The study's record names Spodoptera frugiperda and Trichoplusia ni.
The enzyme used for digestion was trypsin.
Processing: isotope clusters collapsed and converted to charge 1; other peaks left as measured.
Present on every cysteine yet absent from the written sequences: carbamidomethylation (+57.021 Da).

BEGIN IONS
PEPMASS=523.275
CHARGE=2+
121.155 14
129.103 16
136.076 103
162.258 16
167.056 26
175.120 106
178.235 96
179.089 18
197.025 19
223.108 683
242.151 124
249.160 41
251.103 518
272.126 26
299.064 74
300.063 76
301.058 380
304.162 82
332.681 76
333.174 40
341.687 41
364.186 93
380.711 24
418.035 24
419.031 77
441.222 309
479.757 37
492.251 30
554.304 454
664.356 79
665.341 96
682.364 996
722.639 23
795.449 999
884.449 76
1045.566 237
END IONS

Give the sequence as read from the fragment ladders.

With a charge of 2+, the precursor at m/z 523.275 amounts to 1044.535 Da as a neutral molecule.

y series from the C-terminal end, starting value H2O + H+ (19.018):
y1 175.120: +156.102 = R
y2 304.162: +129.042 = E
y3 441.222: +137.060 = H
y4 554.304: +113.082 = L/I
y5 682.364: +128.060 = Q
y6 795.449: +113.085 = L/I
MH+ - last y ion: 250.09 = maybe S + Y; order not shown

b ladder from the N-terminus, baseline proton = 1.007:
b2 251.103: +250.096 = maybe S + Y; order not shown
b3 364.186: +113.083 = L/I
b4 492.251: +128.065 = Q

Reading, N- to C-terminus: <gap 250.096>LQLHER (unresolved stretches are given as masses). L = Leu or Ile.

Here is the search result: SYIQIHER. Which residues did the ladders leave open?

The gap of 250.096 is SY, calculated 250.095.
Calculated mass 1044.535 Da; observed 1044.535 Da.

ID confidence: 0.99
Ion assignments: y1 = 175.120 | y2 = 304.162 | y3 = 441.222 | y4 = 554.304 | y5 = 682.364 | y5^2 = 341.687 | y6 = 795.449 | y7^2 = 479.757 | b2 = 251.103 | b3 = 364.186 | b4 = 492.251 | y5-18 = 664.356 | y5-17 = 665.341 | y5-18^2 = 332.681 | y5-17^2 = 333.174 | a2 = 223.108 | internal IQ = 242.151 | immonium Y = 136.076